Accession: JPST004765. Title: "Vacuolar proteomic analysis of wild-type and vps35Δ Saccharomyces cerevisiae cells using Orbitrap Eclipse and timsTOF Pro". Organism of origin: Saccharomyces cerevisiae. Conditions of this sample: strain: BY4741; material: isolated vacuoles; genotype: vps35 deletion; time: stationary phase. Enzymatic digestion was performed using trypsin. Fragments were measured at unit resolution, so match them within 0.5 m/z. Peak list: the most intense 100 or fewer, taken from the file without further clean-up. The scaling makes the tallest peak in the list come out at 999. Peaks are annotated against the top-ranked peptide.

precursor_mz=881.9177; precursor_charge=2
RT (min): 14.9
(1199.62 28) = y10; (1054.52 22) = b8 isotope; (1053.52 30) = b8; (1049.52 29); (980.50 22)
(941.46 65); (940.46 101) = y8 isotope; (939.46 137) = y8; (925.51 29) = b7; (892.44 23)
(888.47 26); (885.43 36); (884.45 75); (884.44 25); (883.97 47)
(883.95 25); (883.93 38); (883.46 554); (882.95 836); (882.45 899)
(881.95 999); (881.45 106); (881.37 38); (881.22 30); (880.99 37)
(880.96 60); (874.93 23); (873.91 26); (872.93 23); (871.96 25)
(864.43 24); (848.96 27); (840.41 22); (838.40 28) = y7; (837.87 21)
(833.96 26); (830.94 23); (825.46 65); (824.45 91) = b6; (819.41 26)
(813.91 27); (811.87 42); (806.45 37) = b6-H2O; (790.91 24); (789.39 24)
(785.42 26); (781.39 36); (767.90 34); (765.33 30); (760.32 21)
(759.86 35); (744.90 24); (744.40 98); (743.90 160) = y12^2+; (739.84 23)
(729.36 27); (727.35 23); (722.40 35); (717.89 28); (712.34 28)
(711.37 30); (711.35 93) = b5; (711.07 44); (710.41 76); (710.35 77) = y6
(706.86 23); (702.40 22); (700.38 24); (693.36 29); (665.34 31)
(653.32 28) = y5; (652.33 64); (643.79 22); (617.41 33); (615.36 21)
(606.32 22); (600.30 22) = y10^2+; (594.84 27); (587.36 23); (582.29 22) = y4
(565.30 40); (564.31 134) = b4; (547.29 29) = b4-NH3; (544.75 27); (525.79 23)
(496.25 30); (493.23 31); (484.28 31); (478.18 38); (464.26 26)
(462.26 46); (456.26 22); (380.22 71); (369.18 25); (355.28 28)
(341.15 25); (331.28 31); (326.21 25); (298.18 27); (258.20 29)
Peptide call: FEK[Carboxymethyl]TFITQGAYEDR - 0.75; alternatively anything else - 0.25